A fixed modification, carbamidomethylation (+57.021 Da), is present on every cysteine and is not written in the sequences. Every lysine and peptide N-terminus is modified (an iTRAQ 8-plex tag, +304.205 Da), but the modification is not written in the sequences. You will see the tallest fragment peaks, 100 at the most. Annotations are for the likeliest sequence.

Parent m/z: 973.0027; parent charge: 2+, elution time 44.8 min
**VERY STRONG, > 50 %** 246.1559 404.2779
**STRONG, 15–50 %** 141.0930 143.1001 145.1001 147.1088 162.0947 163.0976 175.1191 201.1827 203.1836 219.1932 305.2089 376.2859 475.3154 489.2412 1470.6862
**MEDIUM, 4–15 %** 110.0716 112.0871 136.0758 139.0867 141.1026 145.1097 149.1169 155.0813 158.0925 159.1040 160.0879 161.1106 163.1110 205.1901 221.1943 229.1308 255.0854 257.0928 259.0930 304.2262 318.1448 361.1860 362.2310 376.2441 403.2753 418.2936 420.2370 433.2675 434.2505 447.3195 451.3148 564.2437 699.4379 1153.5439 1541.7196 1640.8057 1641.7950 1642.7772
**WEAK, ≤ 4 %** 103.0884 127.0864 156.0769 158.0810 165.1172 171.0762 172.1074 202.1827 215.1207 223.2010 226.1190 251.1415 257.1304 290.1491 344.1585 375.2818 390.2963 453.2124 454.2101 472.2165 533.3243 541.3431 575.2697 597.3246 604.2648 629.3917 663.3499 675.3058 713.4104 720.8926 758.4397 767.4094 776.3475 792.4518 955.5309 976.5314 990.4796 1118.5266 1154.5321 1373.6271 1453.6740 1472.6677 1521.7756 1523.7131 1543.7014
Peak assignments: 404.2779 (b1), 246.1559 (y2), 475.3154 (b2), 175.1191 (y1), 376.2859 (a1), 489.2412 (y4), 1470.6862 (y13), 136.0758 (imm Y), 1541.7196 (y14), 447.3195 (a2), 318.1448 (internal-PGY), 112.0871 (imm R-NH3), 158.0925 (y1-NH3), 1153.5439 (y10), 361.1860 (y3), 229.1308 (y2-NH3), 990.4796 (y9), 675.3058 (y6), 776.3475 (y7), 1373.6271 (y12), 629.3917 (b4), 604.2648 (y5), 472.2165 (y4-NH3), 226.1190 (internal-APG), 344.1585 (y3-NH3), 955.5309 (b6), 1453.6740 (y13-NH3), 1523.7131 (y14-H2O), 792.4518 (b5)
Peptide call: VAPGYYTLTADQDAR
Match confidence: 0.99
Runners-up: n/a
Modified residues: only the fixed ones; Theoretical neutral mass: 1943.9896 Da; Precursor mass error: +0.7 ppm; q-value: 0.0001; Protein match: Integrin beta-4 (ITGB4, P16144); Protein positions: 916-930; Residues the ladder does not order: T7-L8

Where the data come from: Species sampled: Homo sapiens. The study looks for proteins that differ in uterosacral ligament connective tissue between women with pelvic organ prolapse and control women. Tissue from four prolapse patients and four controls was labelled with iTRAQ, and the labelled samples were pooled and analysed together; candidates were checked by western blot. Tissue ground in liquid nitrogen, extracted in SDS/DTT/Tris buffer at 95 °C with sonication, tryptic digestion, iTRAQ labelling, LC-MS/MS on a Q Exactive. The sample: material: uterosacral ligament connective tissue. Digestion protease: trypsin. The peptides were measured on Q Exactive.